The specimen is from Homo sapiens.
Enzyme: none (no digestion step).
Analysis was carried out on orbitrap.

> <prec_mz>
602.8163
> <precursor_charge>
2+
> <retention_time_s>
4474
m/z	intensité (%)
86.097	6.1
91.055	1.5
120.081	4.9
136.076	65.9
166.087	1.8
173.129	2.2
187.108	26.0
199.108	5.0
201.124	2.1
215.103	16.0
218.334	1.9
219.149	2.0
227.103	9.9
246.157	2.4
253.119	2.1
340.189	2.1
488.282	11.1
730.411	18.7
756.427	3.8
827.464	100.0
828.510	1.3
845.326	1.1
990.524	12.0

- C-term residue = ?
  The residue is alanine (A).

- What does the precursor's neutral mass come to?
  1203.618 Da, i.e. (m/z − 1.00728) × 2.

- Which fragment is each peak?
  y2 +RA = 246.157, y4 +IE = 488.282, y6 +EI = 730.411, y7 +P = 827.464, y8 +Y = 990.524, b2 +DV = 215.103, a2 = 187.108, internal-PE-CO = 199.108, internal-PE = 227.103, internal-PEI = 340.189, imm L/I = 86.097, imm Y = 136.076

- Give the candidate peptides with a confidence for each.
  DVYPEIIERA - 99%

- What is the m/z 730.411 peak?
  Ion y6 is the peak at m/z 730.411: the last 6 residues (EIIERA), charge 1+.

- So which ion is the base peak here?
  m/z 827.464 is y7: the last 7 residues (PEIIERA), charge 1+.